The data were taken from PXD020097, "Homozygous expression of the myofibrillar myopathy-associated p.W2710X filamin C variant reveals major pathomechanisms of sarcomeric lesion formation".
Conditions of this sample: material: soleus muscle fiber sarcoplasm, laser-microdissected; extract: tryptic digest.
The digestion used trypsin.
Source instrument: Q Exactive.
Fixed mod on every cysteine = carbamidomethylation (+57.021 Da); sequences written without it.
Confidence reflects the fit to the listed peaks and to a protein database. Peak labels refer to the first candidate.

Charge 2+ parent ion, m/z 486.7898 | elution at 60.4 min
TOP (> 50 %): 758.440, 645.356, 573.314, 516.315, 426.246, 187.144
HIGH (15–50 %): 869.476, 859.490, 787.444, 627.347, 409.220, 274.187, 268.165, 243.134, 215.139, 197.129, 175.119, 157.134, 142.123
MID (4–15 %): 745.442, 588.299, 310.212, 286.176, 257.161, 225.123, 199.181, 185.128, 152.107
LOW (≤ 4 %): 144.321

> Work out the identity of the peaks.
175.119 [y(1)], 187.144 [a(2)], 197.129 [b(2)-H2O], 215.139 [b(2)], 225.123 [internal IE-H2O], 243.134 [internal IE], 257.161 [y(2)-NH3], 274.187 [y(2)], 310.212 [b(3)-H2O], 516.315 [y(4)], 627.347 [y(5)-H2O], 645.356 [y(5)], 758.440 [y(6)], 859.490 [y(7)]

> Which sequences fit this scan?
#1 LTIELEVR, 0.99